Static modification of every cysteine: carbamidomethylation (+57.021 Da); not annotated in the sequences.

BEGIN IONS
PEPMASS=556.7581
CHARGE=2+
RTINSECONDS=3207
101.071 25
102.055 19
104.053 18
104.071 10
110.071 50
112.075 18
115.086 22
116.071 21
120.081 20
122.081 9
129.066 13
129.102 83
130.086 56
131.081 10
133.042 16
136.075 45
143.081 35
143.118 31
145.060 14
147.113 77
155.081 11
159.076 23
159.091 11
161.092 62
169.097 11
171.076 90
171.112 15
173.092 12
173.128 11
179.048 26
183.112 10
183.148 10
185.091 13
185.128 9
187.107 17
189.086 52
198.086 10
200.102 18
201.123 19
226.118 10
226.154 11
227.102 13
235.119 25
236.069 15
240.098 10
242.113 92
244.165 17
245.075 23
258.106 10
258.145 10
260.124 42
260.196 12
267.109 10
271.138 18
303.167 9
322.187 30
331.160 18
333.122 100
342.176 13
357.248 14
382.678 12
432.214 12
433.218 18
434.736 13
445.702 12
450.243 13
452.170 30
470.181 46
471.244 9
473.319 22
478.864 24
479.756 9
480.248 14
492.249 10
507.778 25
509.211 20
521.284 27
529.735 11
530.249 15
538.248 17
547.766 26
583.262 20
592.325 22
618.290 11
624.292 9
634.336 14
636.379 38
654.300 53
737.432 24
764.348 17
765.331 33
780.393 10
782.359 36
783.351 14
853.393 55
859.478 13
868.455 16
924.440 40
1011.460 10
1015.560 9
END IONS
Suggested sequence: TSAAQAIHPGC
Confidence: 0.99
Molecular formula: C45H73N15O16S
Monoisotopic mass: 1111.5080 Da
Intensity explained: 43%
Protein match: Methylcrotonoyl-CoA carboxylase subunit alpha, mitochondrial (MCCC1, Q96RQ3)
Residues: 119-129
Organism: Homo sapiens
Observed mass: 1111.502 Da
Peak assignments: Q immonium 101.07; H immonium 110.07; C(cam) immonium 133.04; a2+ 161.09; b2-H2O+ 171.08; y1+ 179.05; b2+ 189.09; y2+ 236.07; b3-H2O+ 242.11; b3+ 260.12; internal AAQ 271.14; a4+ 303.17; internal AIH 322.19; b4+ 331.16; y3+ 333.12; internal AAQA 342.18; internal QAIH 450.24; y4-H2O+ 452.17; y4+ 470.18; b6+ 530.25; y5+ 583.26; y6+ 654.30; y7-NH3+ 765.33; b8+ 780.39; y7+ 782.36; y8+ 853.39; y9+ 924.44; y10+ 1011.46

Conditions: The analysed material came from Homo sapiens. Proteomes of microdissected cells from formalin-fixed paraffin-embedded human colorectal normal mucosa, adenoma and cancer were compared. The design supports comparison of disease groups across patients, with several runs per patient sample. Experimental condition: material: colorectal tissue, microdissected cells (FFPE); clinical group: normal mucosa. The spectra were recorded with HCD fragmentation.